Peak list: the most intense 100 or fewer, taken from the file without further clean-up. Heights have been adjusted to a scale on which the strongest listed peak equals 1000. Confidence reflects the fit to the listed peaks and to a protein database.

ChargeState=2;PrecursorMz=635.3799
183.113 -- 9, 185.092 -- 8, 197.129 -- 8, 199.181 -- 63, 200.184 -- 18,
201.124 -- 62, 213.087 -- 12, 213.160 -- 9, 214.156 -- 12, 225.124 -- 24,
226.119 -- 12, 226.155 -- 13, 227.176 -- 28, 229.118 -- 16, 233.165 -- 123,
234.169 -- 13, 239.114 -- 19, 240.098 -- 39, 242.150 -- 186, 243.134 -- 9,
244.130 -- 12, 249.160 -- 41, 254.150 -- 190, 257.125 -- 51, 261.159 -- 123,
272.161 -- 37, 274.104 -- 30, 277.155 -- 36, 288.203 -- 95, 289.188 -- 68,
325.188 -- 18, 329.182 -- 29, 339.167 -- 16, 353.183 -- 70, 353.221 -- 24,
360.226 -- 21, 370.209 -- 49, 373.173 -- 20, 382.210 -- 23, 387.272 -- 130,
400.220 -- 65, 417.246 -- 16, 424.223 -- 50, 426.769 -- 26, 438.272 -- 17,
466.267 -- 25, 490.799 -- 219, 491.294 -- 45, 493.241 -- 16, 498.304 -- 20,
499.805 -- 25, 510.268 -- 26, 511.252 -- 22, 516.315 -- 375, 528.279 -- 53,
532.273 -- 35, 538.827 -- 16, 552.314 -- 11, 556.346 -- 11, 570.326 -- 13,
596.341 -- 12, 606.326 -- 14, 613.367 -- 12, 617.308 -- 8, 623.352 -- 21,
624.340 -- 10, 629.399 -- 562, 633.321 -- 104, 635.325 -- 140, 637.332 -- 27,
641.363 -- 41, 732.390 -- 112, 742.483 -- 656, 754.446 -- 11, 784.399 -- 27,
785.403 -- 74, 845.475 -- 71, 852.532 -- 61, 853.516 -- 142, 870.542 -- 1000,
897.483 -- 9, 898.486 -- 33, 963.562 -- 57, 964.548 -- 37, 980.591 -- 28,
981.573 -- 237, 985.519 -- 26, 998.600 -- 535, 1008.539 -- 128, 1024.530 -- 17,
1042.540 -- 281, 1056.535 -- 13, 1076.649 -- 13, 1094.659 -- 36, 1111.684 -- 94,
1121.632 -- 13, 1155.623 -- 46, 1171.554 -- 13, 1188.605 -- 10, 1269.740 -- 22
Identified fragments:
- int SL-H2O, 183.113
- int LI-CO, 199.181
- int LI-CO 13C, 200.184
- int SL, 201.124
- int VL, 213.160
- int LQ-CO, 214.156
- int IE-H2O, 225.124
- int LI, 227.176
- int EV, 229.118
- int LQ, 242.150
- int IE, 243.134
- b3-H2O, 254.150
- int QQ, 257.125
- b3, 272.161
- y2, 288.203
- int SLQ, 329.182
- int LQQ, 370.209
- b4-H2O, 382.210
- y3, 387.272
- b4, 400.220
- y7-H2O++, 426.769
- y8-H2O++, 490.799
- y8-NH3++, 491.294
- y4-H2O, 498.304
- y8++, 499.805
- b5-H2O, 510.268
- b5-NH3, 511.252
- y4, 516.315
- b5, 528.279
- y9++, 556.346
- a6, 613.367
- b6-H2O, 623.352
- b6-NH3, 624.340
- y5, 629.399
- b6, 641.363
- y6, 742.483
- b7, 754.446
- y7-H2O, 852.532
- y7-NH3, 853.516
- y7, 870.542
- b9-H2O, 964.548
- y8-H2O, 980.591
- y8-NH3, 981.573
- y8, 998.600
- y9-NH3, 1094.659
- y9, 1111.684
Match: ASLQQLIEVLR
How sure: 99%
Modified residues: none
Elemental formula: C56H100N16O17
Explained intensity: 71%
Bonds covered: 8 of 10
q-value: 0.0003
Organism: Saccharomyces cerevisiae
Observed mass: 1268.745 Da

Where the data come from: Sample origin: Saccharomyces cerevisiae. Experimental condition: material: affinity pull-down eluate. Enzymatic digestion was performed using trypsin. The experiment used Orbitrap Fusion Lumos as its mass spectrometer. Charge deconvolution was applied to those fragments whose charge was readable.